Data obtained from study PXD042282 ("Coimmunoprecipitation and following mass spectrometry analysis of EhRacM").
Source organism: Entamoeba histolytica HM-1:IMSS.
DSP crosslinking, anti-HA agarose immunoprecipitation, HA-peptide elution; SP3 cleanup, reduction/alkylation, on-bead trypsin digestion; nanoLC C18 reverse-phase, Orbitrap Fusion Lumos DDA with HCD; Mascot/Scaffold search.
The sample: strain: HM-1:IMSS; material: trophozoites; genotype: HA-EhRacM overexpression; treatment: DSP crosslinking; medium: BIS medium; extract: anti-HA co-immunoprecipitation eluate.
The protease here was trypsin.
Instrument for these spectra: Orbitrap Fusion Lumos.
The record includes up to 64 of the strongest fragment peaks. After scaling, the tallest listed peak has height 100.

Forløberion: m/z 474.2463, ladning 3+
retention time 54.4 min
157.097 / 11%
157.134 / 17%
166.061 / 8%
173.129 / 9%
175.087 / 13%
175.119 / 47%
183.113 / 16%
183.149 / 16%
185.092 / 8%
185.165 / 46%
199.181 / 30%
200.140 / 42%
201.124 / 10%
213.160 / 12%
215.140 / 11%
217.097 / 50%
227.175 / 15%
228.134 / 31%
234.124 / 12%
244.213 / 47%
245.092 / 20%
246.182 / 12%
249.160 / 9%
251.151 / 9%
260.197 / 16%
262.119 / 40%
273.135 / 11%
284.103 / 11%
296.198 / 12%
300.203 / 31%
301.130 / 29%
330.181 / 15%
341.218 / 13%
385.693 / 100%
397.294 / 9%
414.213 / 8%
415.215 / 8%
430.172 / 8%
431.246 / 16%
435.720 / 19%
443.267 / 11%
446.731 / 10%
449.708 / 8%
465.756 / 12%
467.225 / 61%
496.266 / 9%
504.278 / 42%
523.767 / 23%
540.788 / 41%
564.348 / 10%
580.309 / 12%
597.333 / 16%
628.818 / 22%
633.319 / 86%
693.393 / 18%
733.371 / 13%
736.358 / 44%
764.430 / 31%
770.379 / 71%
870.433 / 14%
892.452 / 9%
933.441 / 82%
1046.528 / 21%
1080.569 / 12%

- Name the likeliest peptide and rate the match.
  FNLIYHETVER
Est. probability: 99%

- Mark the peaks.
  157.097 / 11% ?
157.134 / 17% ?
166.061 / 8% ?
173.129 / 9% internal TV-28
175.087 / 13% ?
175.119 / 47% y1
183.113 / 16% internal TV-18
183.149 / 16% ?
185.092 / 8% ?
185.165 / 46% ?
199.181 / 30% internal LI-28
200.140 / 42% internal NL-28
201.124 / 10% internal TV
213.160 / 12% ?
215.140 / 11% ?
217.097 / 50% ?
227.175 / 15% internal LI
228.134 / 31% internal NL
234.124 / 12% a2
244.213 / 47% ?
245.092 / 20% b2-17
246.182 / 12% ?
249.160 / 9% ?
251.151 / 9% ?
260.197 / 16% ?
262.119 / 40% b2
273.135 / 11% internal YH-28
284.103 / 11% ?
296.198 / 12% ?
300.203 / 31% ?
301.130 / 29% internal YH
330.181 / 15% ?
341.218 / 13% internal NLI
385.693 / 100% y6^2
397.294 / 9% ?
414.213 / 8% internal IYH
415.215 / 8% ?
430.172 / 8% internal YHE
431.246 / 16% ?
435.720 / 19% ?
443.267 / 11% ?
446.731 / 10% ?
449.708 / 8% ?
465.756 / 12% ?
467.225 / 61% y7^2
496.266 / 9% ?
504.278 / 42% y4
523.767 / 23% y8^2
540.788 / 41% ?
564.348 / 10% ?
580.309 / 12% y9^2
597.333 / 16% ?
628.818 / 22% y10-17^2
633.319 / 86% y5
693.393 / 18% ?
733.371 / 13% ?
736.358 / 44% ?
764.430 / 31% ?
770.379 / 71% y6
870.433 / 14% ?
892.452 / 9% ?
933.441 / 82% y7
1046.528 / 21% y8
1080.569 / 12% ?

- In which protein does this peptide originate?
  MIF4G domain-containing protein (EHI_063040, C4M8H1), residues 422 to 432 (shared; other genes: 1).

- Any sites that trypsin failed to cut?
  Missed cleavages: none.

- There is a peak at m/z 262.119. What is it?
  The m/z 262.119 peak is b2, meaning the first 2 residues (FN), charge 1+.